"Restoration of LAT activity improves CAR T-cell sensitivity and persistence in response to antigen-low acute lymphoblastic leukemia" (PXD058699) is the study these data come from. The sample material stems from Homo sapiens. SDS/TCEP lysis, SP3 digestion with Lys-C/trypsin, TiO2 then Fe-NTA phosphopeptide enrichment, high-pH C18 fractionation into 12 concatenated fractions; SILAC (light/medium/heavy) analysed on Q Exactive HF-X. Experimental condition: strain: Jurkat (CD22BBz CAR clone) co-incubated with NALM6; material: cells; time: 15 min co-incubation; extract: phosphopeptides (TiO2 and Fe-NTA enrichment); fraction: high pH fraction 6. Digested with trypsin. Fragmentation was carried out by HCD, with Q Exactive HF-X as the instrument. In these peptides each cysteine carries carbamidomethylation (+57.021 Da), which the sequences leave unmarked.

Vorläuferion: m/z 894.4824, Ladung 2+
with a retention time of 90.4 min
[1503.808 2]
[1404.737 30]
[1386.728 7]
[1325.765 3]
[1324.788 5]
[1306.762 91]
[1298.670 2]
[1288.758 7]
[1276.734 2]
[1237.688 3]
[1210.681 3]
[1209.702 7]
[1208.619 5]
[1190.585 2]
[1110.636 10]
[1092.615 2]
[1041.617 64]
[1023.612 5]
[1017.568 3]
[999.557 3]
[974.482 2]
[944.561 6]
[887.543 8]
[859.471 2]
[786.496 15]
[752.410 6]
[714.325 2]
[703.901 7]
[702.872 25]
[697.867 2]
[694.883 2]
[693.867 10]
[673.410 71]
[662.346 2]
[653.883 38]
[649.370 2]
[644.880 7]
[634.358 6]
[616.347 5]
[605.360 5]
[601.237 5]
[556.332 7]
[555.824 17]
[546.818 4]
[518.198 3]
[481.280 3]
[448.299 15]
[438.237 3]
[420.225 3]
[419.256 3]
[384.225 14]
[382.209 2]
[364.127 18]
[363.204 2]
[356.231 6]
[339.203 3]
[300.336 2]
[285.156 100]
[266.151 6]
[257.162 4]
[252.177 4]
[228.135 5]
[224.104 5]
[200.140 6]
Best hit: GVQVPVS[Phospho]PGTIPQPVAR[Label:13C(6)] (confidence 0.99)
Formula: C70[13C]6H129N22O25P | Calculated mass: 1786.9438 Da | Mass error: +3.6 ppm | Explained intensity: 85% | Cleavages seen: 11 of 16 | Taxon: Homo sapiens | Measured neutral mass: 1786.950 Da | Residues the ladder does not order: G1-Q3, P12-Q13, P14-V15, A16-R17
Peak identities:
ion	m/z
y(2)	252.177
y(4)	448.299
y(6)	673.410
y(7)	786.496
y(8)	887.543
y(9)	944.561
y(10)	1041.617
y(11)	1208.619
y(13)	1404.737
y(13)(2+)	702.872
y(14)	1503.808
y(14)(2+)	752.410
b(3)	285.156
b(4)	384.225
b(5)	481.280
y(10)-H2O	1023.612
y(11)-H3PO4	1110.636
y(11)-H3PO4(2+)	555.824
y(12)-H3PO4	1209.702
y(12)-H3PO4(2+)	605.360
y(13)-H3PO4	1306.762
y(13)-H2O	1386.728
y(13)-H3PO4(2+)	653.883
y(13)-H2O(2+)	693.867
b(7)-H3PO4	649.370
b(11)-H3PO4	1017.568
a(3)	257.162
a(4)	356.231
internal-VQ-CO	200.140
internal-VQ	228.135
internal-IPQ	339.203
internal-PVS[Phospho]	364.127
internal-PVS[Phospho]PG	518.198